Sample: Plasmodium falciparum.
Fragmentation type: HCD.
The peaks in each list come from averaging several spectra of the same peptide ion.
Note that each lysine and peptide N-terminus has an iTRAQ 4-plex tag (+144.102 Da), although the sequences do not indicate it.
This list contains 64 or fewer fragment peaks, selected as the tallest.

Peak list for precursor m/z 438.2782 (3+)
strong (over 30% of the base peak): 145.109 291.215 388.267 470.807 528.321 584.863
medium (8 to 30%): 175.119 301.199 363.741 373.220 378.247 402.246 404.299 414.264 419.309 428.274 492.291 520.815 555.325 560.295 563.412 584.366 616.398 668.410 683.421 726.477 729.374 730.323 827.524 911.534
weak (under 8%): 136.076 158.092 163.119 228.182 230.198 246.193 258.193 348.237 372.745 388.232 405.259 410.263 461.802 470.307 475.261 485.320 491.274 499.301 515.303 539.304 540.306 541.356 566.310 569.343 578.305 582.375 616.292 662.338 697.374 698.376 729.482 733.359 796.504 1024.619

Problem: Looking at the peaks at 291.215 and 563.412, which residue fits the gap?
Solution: For a gap of 272.197, the match is lysine (K) with an iTRAQ 4-plex tag, with residue mass 272.197.

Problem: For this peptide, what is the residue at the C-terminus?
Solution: Lysine, symbol K.

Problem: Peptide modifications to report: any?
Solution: The answer is no.

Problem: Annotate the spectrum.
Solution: {"y1": 291.215, "y2": 563.412, "y3": 726.477, "y3^2": 363.741, "y4": 827.524, "y4^2": 414.264, "y5^2": 470.807, "y6^2": 528.321, "b1": 258.193, "b2": 373.220, "y4-18^2": 405.259, "y5-18^2": 461.802, "b4-18": 569.343, "a1": 230.198, "immonium Y": 136.076, "cleaved tag": 145.109}

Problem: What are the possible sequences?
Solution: IDITYKK (confident, 99%)